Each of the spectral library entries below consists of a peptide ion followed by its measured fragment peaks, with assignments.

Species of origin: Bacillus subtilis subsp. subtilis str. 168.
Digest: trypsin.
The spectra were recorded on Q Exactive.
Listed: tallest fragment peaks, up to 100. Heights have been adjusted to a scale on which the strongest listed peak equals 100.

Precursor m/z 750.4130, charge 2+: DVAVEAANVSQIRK
    101.7914;6
    123.3684;6
    136.9233;5
    171.1133;12 int VA
    187.1080;49 a2
    211.5930;6
    215.1033;52 b2
    286.1398;100 b3
    304.7931;4
    385.2107;22 b4
    414.9698;6
    631.3860;17 y5
    730.4576;7 y6
    734.2136;8
    844.5054;14 y7
    915.5261;26 y8
    986.5836;35 y9
    987.5675;7
    1115.6129;62 y10
    1214.6788;12 y11
Chance of being right: 99%

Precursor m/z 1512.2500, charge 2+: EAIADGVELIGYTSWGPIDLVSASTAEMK
    129.1025;11 y1-H2O
    147.1131;7 y1
    157.0975;7 int GV
    173.0923;5 a2
    185.1291;4 int AI
    201.0875;24 b2
    243.1346;6 int EL
    244.0930;7 int ADG
    255.1329;4
    268.1658;8 int GPI
    272.1250;10 int DGV
    278.1537;25 y2
    286.1402;11 int GVE
    296.1576;26 b3-H2O
    300.1558;12 int IAD
    314.1693;31 b3
    326.1720;7 int PID
    338.2043;5
    343.1616;11 int ADGV
    357.1764;10 int IADG
    367.1976;10 b4-H2O
    368.2177;7
    371.1950;5 int AIAD
    383.1963;5
    385.2079;9 b4
    389.1853;15 y3-H2O
    399.2245;14 int GVEL
    401.1673;14 int DGVE
    407.1960;14 y3
    439.2584;6 int PIDL
    443.2118;6
    454.1859;6
    456.2471;6
    470.2652;6
    472.2042;23
    478.2323;19 y4
    482.2231;14 b5-H2O
    500.2346;13 b5
    512.3089;8
    514.2504;19
    525.2312;6
    527.2802;9
    529.2589;4 a6
    539.2484;32 b6-H2O
    543.2415;22
    557.2565;13 b6
    567.2753;10
    579.2820;24 y5
    585.2891;31
    592.3106;5
    599.3063;7
    610.3213;7
    611.3077;8
    627.3398;8
    628.3343;17 a7
    638.3160;32 b7-H2O
    656.3267;38 b7
    666.3131;52 y6
    670.3732;5
    672.2837;11
    680.3572;5
    698.3743;19
    712.3947;4
    714.3317;12
    724.3868;6
    737.3535;27 y7
    749.3471;4
    757.3726;9 a8
    767.3580;27 b8-H2O
    769.4069;12
    785.3692;67 b8
    799.3892;6
    806.3732;4 y8-H2O
    824.3829;99 y8
    827.4178;14
    853.4371;7
    870.4564;10 a9
    880.4429;19 b9-H2O
    882.4867;5
    898.4534;58 b9
    923.4531;27 y9
    940.4997;4
    955.4780;5
    993.5276;7 b10-H2O
    1011.5342;19 b10
    1036.5366;32 y10
    1068.5569;6 b11
    1151.5629;26 y11
    1361.6996;45 y13
    1400.7064;7 y14-H2O
    1418.7214;100 y14
    1604.8016;28 y15
    1606.7972;4
    1691.8304;31 y16
    1792.8865;19 y17
    1794.8440;5
    1955.9817;4
    1956.9469;5
    2012.9449;52
    2126.0437;7 y20
Chance of being right: 99%